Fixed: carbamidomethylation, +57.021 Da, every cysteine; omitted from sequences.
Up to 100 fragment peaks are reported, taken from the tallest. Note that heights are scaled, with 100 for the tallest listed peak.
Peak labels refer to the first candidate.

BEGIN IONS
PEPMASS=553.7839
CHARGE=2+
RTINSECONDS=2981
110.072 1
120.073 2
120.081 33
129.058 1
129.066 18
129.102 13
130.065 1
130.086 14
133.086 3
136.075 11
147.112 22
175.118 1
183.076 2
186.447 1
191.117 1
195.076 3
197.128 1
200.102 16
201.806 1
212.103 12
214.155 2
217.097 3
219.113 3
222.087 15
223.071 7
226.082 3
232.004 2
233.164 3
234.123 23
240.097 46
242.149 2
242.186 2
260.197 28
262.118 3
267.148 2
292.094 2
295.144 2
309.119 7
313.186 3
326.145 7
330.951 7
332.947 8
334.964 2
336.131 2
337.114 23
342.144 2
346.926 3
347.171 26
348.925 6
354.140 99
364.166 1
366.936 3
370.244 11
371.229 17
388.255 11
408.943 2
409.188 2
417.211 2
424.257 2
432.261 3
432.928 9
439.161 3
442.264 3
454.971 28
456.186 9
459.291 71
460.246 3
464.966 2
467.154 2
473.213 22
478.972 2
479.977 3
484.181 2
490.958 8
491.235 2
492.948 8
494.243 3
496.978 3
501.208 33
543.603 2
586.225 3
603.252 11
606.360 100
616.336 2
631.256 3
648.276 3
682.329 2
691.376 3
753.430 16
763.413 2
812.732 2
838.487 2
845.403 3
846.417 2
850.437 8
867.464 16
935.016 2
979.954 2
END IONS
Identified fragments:
147.112 y1
260.197 y2
388.255 y3
459.291 y4
606.360 y5
753.430 y6
867.464 y7
240.097 b2
354.140 b3
501.208 b4
648.276 b5
129.102 y1-H2O
130.086 y1-NH3
242.186 y2-H2O
370.244 y3-H2O
371.229 y3-NH3
442.264 y4-NH3
850.437 y7-NH3
222.087 b2-H2O
223.071 b2-NH3
336.131 b3-H2O
337.114 b3-NH3
484.181 b4-NH3
631.256 b5-NH3
212.103 a2
326.145 a3
473.213 a4
191.117 internal-FA-CO
200.102 internal-AQ
214.155 internal-QI-CO
219.113 internal-FA
234.123 internal-NF-CO
242.149 internal-QI
262.118 internal-NF
267.148 internal-FF-CO
295.144 internal-FF
313.186 internal-AQI
347.171 internal-FAQ
409.188 internal-NFF
120.081 imm(F)
Leading candidate: [Gln->pyro-Glu]-QQNFFAQIK
How sure: high, 99%
Molecular formula: C52H75N13O14; Intensity explained: 76%; Bonds covered: 7 of 8; Organism: Homo sapiens

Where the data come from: Sample: Homo sapiens. The fragmentation method was HCD.